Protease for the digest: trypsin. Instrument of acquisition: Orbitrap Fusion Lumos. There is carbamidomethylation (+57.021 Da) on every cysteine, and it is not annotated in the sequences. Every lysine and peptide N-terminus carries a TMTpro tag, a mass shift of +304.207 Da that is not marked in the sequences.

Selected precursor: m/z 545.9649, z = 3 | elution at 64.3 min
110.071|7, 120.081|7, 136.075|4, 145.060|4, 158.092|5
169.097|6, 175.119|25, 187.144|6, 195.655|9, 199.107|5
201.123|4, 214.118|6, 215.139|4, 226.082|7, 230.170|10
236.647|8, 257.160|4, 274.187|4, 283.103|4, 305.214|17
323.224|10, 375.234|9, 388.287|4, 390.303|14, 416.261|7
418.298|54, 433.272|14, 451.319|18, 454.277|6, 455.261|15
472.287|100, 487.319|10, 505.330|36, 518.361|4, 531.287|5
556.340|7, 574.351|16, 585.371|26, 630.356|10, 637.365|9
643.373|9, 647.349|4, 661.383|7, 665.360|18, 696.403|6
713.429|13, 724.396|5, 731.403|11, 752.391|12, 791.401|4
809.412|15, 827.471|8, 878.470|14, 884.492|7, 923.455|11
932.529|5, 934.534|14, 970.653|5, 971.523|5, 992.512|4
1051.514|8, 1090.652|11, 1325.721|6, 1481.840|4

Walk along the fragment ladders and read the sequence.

Precursor m/z 545.9649 at 3+ works out to 1634.873 Da neutral mass.

y ladder from the C-terminus, baseline water + proton = 19.018:
y1 175.119: +156.101 = R
y2 274.187: +99.068 = V
y3 375.234: +101.047 = T
y4 472.287: +97.053 = P
y5 585.371: +113.084 = L/I
y6 713.429: +128.058 = Q
y7 827.471: +114.042 = N
y8 884.492: +57.021 = G
y9 971.523: +87.031 = S
Final y -> MH+: 664.36 = a gap, left open

b series | from N-terminus | start H+ (1.007):
b1 418.298: +417.291 = L/I with the terminal +304.21
b2 505.330: +87.032 = S
b3 665.360: +160.030 = C(+57.02)
b4 752.391: +87.031 = S
b5 809.412: +57.021 = G
b6 923.455: +114.043 = N
b7 1051.514: +128.059 = Q

The matched peptide is ISCSGNQLPTVR, calculated mass 1634.873 Da. The masses do not tell L from I, so that choice is not read from the ladders.

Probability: 0.99
Fragment ions:
* 175.119 = y1
* 274.187 = y2
* 375.234 = y3
* 472.287 = y4
* 236.647 = y4^2
* 585.371 = y5
* 713.429 = y6
* 827.471 = y7
* 884.492 = y8
* 971.523 = y9
* 418.298 = b1
* 505.330 = b2
* 665.360 = b3
* 752.391 = b4
* 809.412 = b5
* 923.455 = b6
* 1051.514 = b7
* 158.092 = y1-NH3
* 257.160 = y2-NH3
* 454.277 = y4-H2O
* 455.261 = y4-NH3
* 696.403 = y6-NH3
* 487.319 = b2-H2O
* 647.349 = b3-H2O
* 791.401 = b5-H2O
* 390.303 = a1
* 637.365 = a3
* 724.396 = a4
* 145.060 = SG internal
* 199.107 = PT internal
* 201.123 = TV internal
* 305.214 = cleaved tag